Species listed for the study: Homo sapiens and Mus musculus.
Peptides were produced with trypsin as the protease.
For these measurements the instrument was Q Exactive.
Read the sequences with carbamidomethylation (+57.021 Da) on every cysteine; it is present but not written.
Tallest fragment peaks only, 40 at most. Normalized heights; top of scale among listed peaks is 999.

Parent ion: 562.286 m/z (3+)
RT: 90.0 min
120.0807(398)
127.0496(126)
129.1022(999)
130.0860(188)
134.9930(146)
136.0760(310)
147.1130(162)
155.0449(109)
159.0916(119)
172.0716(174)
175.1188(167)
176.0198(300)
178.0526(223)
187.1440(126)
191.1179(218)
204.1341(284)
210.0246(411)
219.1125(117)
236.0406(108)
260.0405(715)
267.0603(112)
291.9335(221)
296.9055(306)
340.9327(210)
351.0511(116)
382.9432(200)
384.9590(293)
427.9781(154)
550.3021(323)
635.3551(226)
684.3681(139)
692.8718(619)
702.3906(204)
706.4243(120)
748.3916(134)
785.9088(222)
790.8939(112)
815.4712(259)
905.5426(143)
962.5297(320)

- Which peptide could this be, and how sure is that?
  NGEN[+0.9840]GIHFLLNRDGK
ID confidence: high

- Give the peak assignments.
  m/z 147.11: y1+
m/z 204.13: y2+
m/z 702.39: y6+
m/z 815.47: y7+
m/z 962.53: y8+
m/z 550.30: y9++
m/z 635.36: y11++
m/z 692.87: y12++
m/z 785.91: y14++
m/z 172.07: b2+
m/z 129.10: y1-H2O+
m/z 130.09: y1-NH3+
m/z 684.37: y6-H2O+
m/z 748.39: y13-H2O++
m/z 155.04: b2-NH3+
m/z 120.08: imm F

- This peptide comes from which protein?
  G-rich sequence factor 1 (GRSF1, Q12849, Homo sapiens), residues 177 to 191.

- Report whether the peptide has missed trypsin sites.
  Yes, 1: after R12.

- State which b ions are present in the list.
  b2.

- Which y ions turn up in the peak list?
  y1, y2, y6, y7, y8, y9, y11, y12 and y14.